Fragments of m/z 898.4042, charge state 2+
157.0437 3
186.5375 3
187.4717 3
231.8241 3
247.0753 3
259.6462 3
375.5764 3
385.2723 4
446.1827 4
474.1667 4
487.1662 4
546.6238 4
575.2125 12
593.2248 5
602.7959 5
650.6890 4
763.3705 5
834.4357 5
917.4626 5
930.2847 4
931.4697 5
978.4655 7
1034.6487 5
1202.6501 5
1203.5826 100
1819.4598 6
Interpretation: MDTSGTPQTTADSATSPK (0.60)
Observed mass: 1794.794 Da
Interpreted peaks:
157.0437 3 ?
186.5375 3 ?
187.4717 3 ?
231.8241 3 ?
247.0753 3 b2
259.6462 3 ?
375.5764 3 ?
385.2723 4 ?
446.1827 4 ?
474.1667 4 b5-H2O
487.1662 4 ?
546.6238 4 ?
575.2125 12 b6-H2O
593.2248 5 b6
602.7959 5 ?
650.6890 4 ?
763.3705 5 ?
834.4357 5 ?
917.4626 5 ?
930.2847 4 ?
931.4697 5 ?
978.4655 7 y10
1034.6487 5 ?
1202.6501 5 ?
1203.5826 100 y12
1819.4598 6 ?

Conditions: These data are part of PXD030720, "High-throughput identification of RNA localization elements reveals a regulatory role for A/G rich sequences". The sample material stems from Mus musculus. Recorded for this sample: material: RNA pull-down eluate from differentiated neuronal cell lysate; extract: desthiobiotinylated RNA affinity purification. Digest: trypsin. Measured on Q Exactive HF. Fragments with a clear isotope pattern were recalculated as singly charged ions.